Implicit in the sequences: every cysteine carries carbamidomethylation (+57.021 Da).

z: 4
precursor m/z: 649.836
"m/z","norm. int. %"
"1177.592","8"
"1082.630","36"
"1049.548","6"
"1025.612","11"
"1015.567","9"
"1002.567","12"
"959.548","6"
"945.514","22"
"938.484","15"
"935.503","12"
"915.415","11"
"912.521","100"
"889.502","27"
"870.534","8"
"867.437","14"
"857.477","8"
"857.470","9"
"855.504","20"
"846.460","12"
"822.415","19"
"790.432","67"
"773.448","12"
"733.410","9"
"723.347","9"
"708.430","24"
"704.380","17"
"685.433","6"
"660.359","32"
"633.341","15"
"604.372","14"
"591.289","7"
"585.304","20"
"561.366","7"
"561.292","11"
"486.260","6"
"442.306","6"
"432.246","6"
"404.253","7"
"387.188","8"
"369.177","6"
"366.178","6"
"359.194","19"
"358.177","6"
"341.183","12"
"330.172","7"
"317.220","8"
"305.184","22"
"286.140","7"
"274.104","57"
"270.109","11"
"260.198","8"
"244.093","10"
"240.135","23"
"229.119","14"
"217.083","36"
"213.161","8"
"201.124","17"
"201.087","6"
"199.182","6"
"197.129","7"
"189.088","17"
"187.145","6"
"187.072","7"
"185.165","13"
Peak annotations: 305.18 -> y3, 404.25 -> y4, 604.37 -> y6, 733.41 -> y7, 790.43 -> y8, 889.50 -> y9, 1002.57 -> y10, 633.34 -> b6, 704.38 -> b7, 867.44 -> b8, 938.48 -> b9, 591.29 -> b11 2+, 244.09 -> internal-GAD, 274.10 -> internal-GES, 286.14 -> internal-DAV, 366.18 -> internal-HDL, 387.19 -> internal-GESL
ID: GPHDLIAYANEGADAVLVGESLVTGK
ID confidence: probable
Mods: none | Elemental formula: C114H182N30O39 | Calculated mass: 2595.3180 Da | Explained intensity: 32% | Bonds covered: 12 of 25 | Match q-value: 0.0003 | Taxon: Streptomyces rimosus | Measured neutral mass: 2595.315 Da | Stretches of unproven order: G1-I6, N10-E11, G12-V16, S21-L22, T24-K26

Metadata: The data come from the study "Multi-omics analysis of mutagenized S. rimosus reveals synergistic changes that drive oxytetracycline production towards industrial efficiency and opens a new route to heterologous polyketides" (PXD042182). The biological source of the sample is Streptomyces rimosus subsp. rimosus. Sample details: material: cells. Proteins were cut into peptides with trypsin. Measurements were performed with Q Exactive HF as the instrument. Note that fragments of known charge are reported as if singly charged.